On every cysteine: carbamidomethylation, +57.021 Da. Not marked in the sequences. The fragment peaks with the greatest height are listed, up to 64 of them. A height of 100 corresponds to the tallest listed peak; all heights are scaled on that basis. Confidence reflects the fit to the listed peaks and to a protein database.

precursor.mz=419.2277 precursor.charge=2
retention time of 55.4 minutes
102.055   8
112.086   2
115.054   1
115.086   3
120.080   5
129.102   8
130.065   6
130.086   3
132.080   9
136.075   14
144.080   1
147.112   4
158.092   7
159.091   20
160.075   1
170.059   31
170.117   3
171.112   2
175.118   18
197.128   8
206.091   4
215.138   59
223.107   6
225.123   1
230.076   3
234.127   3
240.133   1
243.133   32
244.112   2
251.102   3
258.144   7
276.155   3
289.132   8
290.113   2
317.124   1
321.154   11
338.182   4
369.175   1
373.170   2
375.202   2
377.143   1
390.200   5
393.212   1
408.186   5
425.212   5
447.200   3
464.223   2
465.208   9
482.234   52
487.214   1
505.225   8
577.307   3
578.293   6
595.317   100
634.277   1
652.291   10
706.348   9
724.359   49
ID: IEIGSYR
Posterior probability: 0.99
Lower-ranked matches: -
Molecular formula: C37H60N10O12 | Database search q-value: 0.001 | Organism: Bacillus subtilis | Observed mass: 836.441 Da | Specificity: one end was not made by the enzyme | Order taken from the database: none
Assigned peaks:
102.06,imm E
112.09,imm R-NH3
136.08,imm Y
158.09,y1-NH3
171.11,int(IG)
175.12,y1
215.14,a2
223.11,int(SY-CO)
225.12,b2-H2O
240.13,int(IGS-H2O)
243.13,b2
251.10,int(SY)
258.14,int(IGS)
321.15,y2-NH3
338.18,y2
408.19,y3-NH3
425.21,y3
464.22,y4-H2O
465.21,y4-NH3
482.23,y4
577.31,y5-H2O
578.29,y5-NH3
595.32,y5
706.35,y6-H2O
724.36,y6

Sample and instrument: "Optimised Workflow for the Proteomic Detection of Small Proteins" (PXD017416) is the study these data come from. The specimen is from Bacillus subtilis subsp. subtilis str. 168. Peptides were generated by digestion with trypsin. MS2 fragmentation method: HCD.